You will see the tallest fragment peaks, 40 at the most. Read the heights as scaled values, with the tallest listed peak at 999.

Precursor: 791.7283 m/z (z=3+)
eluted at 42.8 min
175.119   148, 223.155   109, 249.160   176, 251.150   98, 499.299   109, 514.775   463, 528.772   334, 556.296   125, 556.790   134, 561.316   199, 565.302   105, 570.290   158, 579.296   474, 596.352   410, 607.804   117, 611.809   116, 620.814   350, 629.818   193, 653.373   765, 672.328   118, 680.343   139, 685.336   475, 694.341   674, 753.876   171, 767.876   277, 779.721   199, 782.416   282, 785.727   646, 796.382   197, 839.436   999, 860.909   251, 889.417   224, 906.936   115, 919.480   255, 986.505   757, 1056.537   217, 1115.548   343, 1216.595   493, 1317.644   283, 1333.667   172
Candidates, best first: {"IYQRPFGGHTTEFGEGPPVQR": 0.99}
Formula: C107H157N31O31
Theoretical neutral mass: 2372.1662 Da
Error: -1.3 ppm
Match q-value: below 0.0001
Precursor neutral mass: 2372.163 Da
Residues the ladder does not order: I1-R4, P5-G8, P18-Q20
Peak assignments: y1+ at 175.119 | a2+ at 249.160 | y4+ at 499.299 | b9++ at 528.772 | b4+ at 561.316 | b10-H2O++ at 570.290 | b10++ at 579.296 | y5+ at 596.352 | b11-H2O++ at 620.814 | b11++ at 629.818 | y6+ at 653.373 | b12-H2O++ at 685.336 | b12++ at 694.341 | b13++ at 767.876 | y7+ at 782.416 | precursor-H2O+++ at 785.727 | b14++ at 796.382 | y8+ at 839.436 | b15++ at 860.909 | b16++ at 889.417 | y17++ at 906.936 | b8+ at 919.480 | y9+ at 986.505 | b9+ at 1056.537 | y10+ at 1115.548 | y11+ at 1216.595 | y12+ at 1317.644

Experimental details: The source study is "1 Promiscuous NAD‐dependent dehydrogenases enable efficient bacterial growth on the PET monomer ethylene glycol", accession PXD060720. The material is from Paracoccus denitrificans SD1. Recorded for this sample: material: cells. Protease: trypsin. Setup: Orbitrap Exploris 480, HCD.